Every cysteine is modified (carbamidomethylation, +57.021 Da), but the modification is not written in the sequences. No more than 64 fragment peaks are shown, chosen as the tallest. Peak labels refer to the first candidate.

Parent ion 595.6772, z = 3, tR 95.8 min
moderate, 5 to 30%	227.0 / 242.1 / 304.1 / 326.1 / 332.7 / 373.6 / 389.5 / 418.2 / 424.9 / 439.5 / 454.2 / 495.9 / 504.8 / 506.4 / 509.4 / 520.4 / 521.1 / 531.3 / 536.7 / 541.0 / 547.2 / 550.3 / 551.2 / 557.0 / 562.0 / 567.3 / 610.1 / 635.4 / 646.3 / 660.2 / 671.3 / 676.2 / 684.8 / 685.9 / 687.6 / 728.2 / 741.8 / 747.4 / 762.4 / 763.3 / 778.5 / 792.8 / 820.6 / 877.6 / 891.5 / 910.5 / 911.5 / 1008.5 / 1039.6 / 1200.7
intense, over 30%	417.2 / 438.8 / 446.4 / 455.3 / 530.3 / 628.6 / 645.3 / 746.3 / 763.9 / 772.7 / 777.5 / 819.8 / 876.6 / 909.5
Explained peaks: [(304.1, "y2 +RE"), (417.2, "y3 +I"), (530.3, "y4 +L"), (645.3, "y5 +D"), (746.3, "y6 +T"), (373.6, "y6^2+"), (909.5, "y7 +Y"), (455.3, "y7^2+"), (1008.5, "y8 +V"), (504.8, "y8^2+"), (610.1, "y10^2+ +PI"), (772.7, "y13^2+ +PEV"), (242.1, "b2 +LK"), (567.3, "b5 +PEV"), (332.7, "b6^2+ +P"), (777.5, "b7 +I"), (389.5, "b7^2+"), (876.6, "b8 +V"), (438.8, "b8^2+"), (1039.6, "b9 +Y"), (520.4, "b9^2+"), (628.6, "b11^2+ +TD"), (684.8, "b12^2+ +L"), (819.8, "b14^2+ +IR"), (891.5, "y7-H2O"), (495.9, "y8-H2O^2+"), (1200.7, "y10-H2O"), (550.3, "b5-NH3"), (418.2, "y3 M+1"), (531.3, "y4 M+1"), (747.4, "y6 M+1"), (778.5, "b7 M+1"), (877.6, "b8 M+1"), (910.5, "y7 M+1")]
First choice: LKPEVPIVYTDLIRE
Estimated confidence: 99%
Elemental formula: C83H137N19O24; Theoretical neutral mass: 1784.0084 Da; Precursor mass error: +0.8 ppm; Cleavages seen: 11 of 14; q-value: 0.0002; Residues the ladder does not order: L1-K2, P3-V5

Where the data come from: Sample origin: Schizosaccharomyces pombe OY26. Conditions of this sample: strain: oy26; material: whole cell lysate; extract: in-gel digest with GluC. Protease used: Glu-C. The mass spectrometer used was LTQ Orbitrap Elite, with CID as the fragmentation method. Low-resolution MS/MS; allow 0.5 m/z on fragment masses.